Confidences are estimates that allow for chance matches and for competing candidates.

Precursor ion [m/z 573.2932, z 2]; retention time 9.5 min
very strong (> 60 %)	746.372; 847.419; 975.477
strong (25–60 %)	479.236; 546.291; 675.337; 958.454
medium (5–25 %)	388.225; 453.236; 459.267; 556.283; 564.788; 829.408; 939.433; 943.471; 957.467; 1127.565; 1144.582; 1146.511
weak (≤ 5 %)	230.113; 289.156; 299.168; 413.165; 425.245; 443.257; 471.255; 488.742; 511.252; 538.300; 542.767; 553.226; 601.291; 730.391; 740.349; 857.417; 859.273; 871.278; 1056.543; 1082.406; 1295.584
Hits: {"AVQTAESAVNR": 0.99}
Monoisotopic mass: 1144.5836 Da
Matched intensity: 83%
Backbone bonds with an ion: 8 of 10
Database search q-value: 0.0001
Protein: Succinate dehydrogenase [ubiquinone] flavoprotein subunit, mitochondrial (PDIGIT_LOCUS4577, A0A9W4XH75)
Position in protein: 644-654
Order not fixed by the main ion series: A1-V2, N10-R11
Fragment matches: 289.156 is y2, 388.225 is y3, 459.267 is y4, 546.291 is y5, 675.337 is y6, 746.372 is y7, 847.419 is y8, 975.477 is y9, 299.168 is b3, 471.255 is b5, 857.417 is b9, 829.408 is y8-18, 957.467 is y9-18, 958.454 is y9-17, 479.236 is y9-18^2+, 1056.543 is y10-18, 453.236 is b5-18, 740.349 is b8-18, 443.257 is a5, 564.788 is p-17^2+, 230.113 is int QT

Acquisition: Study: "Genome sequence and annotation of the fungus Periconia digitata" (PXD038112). Sample organism: Periconia digitata. Conditions of this sample: strain: Y3 (CNCM I-4278); material: mycelium. Proteins were subjected to digestion with trypsin. MS instrument: timsTOF Pro.